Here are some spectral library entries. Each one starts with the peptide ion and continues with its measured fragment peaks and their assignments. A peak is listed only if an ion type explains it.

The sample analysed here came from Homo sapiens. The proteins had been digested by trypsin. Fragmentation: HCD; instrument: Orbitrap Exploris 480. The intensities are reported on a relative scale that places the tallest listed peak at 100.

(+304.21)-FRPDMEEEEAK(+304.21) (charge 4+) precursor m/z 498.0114
120.0807	2	imm. F
213.0871	5	PD internal
226.1635	5	y1 2+
241.0819	14	EE-H2O internal
259.0925	4	EE internal
261.6821	6	y2 2+
304.6958	3	b2 2+
305.2143	20	intact tag
410.7352	50	b4 2+
451.3197	100	y1
452.2819	3	b1
476.2552	17	b5 2+
522.3569	42	y2
531.7703	3	b6-H2O 2+
540.7769	29	b6 2+
591.3572	5	b2-NH3
596.2917	2	b7-H2O 2+
605.2980	40	b7 2+
633.3887	5	y3-H2O
651.4005	4	y3
660.8151	2	b8-H2O 2+
669.8196	26	b8 2+
734.3413	6	b9 2+
803.4365	7	b4-NH3
820.4637	2	b4
Chance of being right: 0.99

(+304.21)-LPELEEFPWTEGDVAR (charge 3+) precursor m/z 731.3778
120.0807	100	imm. F
159.0915	15	imm. W
175.1187	15	y1
305.2141	18	intact tag
345.2241	15	y3
390.3032	10	a1
418.2980	46	b1
517.2720	12	y5
644.3929	45	b3
646.3145	6	y6
747.3619	21	y7
757.4771	16	b4
886.5209	11	b5
933.4422	14	y8
1015.5615	7	b6
1030.4939	31	y9
Chance of being right: 0.99

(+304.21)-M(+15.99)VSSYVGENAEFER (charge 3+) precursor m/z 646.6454
120.0807	17	imm. F
136.0756	100	imm. Y
158.0923	8	y1-NH3
175.1188	41	y1
305.2142	28	intact tag
451.2283	15	y3
452.2501	40	b1
551.3179	21	b2
580.2719	10	y4
638.3492	14	b3
651.3093	12	y5
661.3829	9	b4-CH4SO
707.3719	26	b4-H2O
725.3822	27	b4
765.3525	19	y6
860.4498	8	a5
888.4380	18	b5
894.3953	8	y7
934.3911	8	y8-NH3
951.4164	60	y8
1050.4857	15	y9
Chance of being right: 0.99

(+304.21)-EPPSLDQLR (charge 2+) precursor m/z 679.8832
112.0868	8	imm. R-NH3
158.0923	20	y1-NH3
175.1188	63	y1
288.2027	7	y2
305.2143	32	intact tag
395.2283	6	PPSL internal
406.2618	20	a1
416.2614	61	y3
434.2567	55	b1
510.2556	21	PPSLD internal
638.3136	6	PPSLDQ internal
715.3944	8	b4
828.4595	9	y7
907.4963	6	y8-H2O
908.4838	23	y8-NH3
925.5097	100	y8
943.5066	7	b6
Chance of being right: 0.99